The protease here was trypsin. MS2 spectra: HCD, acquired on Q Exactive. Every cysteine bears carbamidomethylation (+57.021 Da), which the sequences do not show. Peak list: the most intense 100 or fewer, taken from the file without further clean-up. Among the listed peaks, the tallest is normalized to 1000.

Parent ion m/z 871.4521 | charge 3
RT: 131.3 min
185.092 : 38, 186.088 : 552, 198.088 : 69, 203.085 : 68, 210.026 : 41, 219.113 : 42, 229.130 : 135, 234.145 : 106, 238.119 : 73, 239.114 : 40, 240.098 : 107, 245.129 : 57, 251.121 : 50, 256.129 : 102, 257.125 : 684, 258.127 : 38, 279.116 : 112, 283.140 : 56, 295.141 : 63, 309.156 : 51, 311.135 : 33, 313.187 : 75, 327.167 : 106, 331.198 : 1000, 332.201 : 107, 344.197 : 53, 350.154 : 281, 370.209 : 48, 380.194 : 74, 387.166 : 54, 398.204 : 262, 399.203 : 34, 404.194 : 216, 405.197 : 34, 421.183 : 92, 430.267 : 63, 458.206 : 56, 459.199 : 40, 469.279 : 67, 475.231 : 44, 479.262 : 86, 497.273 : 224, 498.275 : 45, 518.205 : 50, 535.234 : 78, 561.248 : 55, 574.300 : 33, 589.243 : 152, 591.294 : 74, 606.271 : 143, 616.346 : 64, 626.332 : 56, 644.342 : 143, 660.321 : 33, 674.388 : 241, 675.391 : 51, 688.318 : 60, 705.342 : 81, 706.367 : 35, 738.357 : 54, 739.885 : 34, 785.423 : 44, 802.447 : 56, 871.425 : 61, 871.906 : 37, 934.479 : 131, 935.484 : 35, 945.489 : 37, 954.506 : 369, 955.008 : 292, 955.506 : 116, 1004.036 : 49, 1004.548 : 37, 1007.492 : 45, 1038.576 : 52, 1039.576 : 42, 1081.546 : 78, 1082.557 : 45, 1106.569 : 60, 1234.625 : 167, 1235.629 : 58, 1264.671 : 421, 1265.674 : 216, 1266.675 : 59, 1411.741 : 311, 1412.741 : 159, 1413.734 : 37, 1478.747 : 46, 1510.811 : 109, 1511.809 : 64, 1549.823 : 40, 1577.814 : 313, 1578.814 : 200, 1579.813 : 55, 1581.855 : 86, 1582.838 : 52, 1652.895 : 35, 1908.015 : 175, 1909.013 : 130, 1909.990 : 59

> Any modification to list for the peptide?
The answer is no.

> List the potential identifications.
NAAFMAVPGTAAVFPEHVQPFVPSK
Reliability: 0.99

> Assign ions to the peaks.
185.092 internal-PS; 186.088 b2+; 203.085 internal-MA; 219.113 internal-AF; 229.130 a3+; 234.145 y2+; 238.119 internal-PGT-H2O; 239.114 b3-H2O+; 240.098 b3-NH3+; 245.129 internal-FP; 251.121 internal-FM-CO; 256.129 internal-PGT; 257.125 b3+; 258.127 b3+ 13C; 279.116 internal-FM; 313.187 y3-H2O+; 327.167 internal-PGTA; 331.198 y3+; 332.201 y3+ 13C; 344.197 internal-VFP; 350.154 internal-AFM; 387.166 b4-NH3+; 398.204 internal-PGTAA; 404.194 b4+; 405.197 b4+ 13C; 430.267 y4+; 497.273 internal-PGTAAV; 498.275 internal-PGTAAV 13C; 518.205 b5-NH3+; 535.234 b5+; 589.243 b6-NH3+; 591.294 internal-PEHVQ; 606.271 b6+; 674.388 y6+; 675.391 y6+ 13C; 688.318 b7-NH3+; 705.342 b7+; 706.367 y12++; 785.423 y7-NH3+; 802.447 y7+; 954.506 y18++; 955.008 y18++ 13C; 955.506 y18++ 13C2; 1004.036 y19++; 1038.576 y9+; 1039.576 y9+ 13C; 1264.671 y11+; 1265.674 y11+ 13C; 1266.675 y11+ 13C2; 1411.741 y12+; 1412.741 y12+ 13C; 1413.734 y12+ 13C2; 1510.811 y13+; 1511.809 y13+ 13C; 1581.855 y14+; 1652.895 y15+; 1908.015 y18+; 1909.013 y18+ 13C

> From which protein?
ADP-ribosylglycohydrolase (LtaPh_2826700, A0A640KKD3, Leishmania tarentolae), residues 270 to 294.

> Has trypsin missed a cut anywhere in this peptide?
Zero missed sites.

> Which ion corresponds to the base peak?
Identity of m/z 331.198: y3+ - the last 3 residues (PSK), charge 1+.